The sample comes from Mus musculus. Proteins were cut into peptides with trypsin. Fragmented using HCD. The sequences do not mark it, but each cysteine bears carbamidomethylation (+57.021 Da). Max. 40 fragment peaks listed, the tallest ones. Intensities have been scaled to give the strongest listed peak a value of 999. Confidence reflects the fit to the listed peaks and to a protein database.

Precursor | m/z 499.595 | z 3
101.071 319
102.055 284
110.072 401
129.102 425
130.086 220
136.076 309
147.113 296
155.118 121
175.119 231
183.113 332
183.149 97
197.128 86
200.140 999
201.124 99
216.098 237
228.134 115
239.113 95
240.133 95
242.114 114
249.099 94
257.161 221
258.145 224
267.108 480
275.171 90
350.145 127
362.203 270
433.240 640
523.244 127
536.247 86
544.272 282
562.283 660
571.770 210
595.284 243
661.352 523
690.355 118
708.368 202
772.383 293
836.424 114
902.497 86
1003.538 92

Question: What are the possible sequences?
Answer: NIEHTLQVEASQK (very high)

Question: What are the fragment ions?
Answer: 147.113 y1 +K; 275.171 y2 +Q; 362.203 y3 +S; 433.240 y4 +A; 562.283 y5 +E; 661.352 y6 +V; 902.497 y8 +LQ; 1003.538 y9 +T; 228.134 b2 +NI; 595.284 b5 +EHT; 708.368 b6 +L; 836.424 b7 +Q; 129.102 y1-H2O; 130.086 y1-NH3; 257.161 y2-H2O; 258.145 y2-NH3; 544.272 y5-H2O; 772.383 y7-NH3; 690.355 b6-H2O; 200.140 a2; 216.098 internal SQ; 239.113 internal HT; 249.099 internal EH-H2O; 267.108 internal EH; 101.071 immonium Q; 102.055 immonium E; 110.072 immonium H

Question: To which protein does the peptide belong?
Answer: Serine hydrolase-like protein (Serhl, Q9EPB5), residues 147 to 159.

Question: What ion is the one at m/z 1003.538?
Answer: The identity of the m/z 1003.538 peak is y9: the last 9 residues (TLQVEASQK), charge 1+.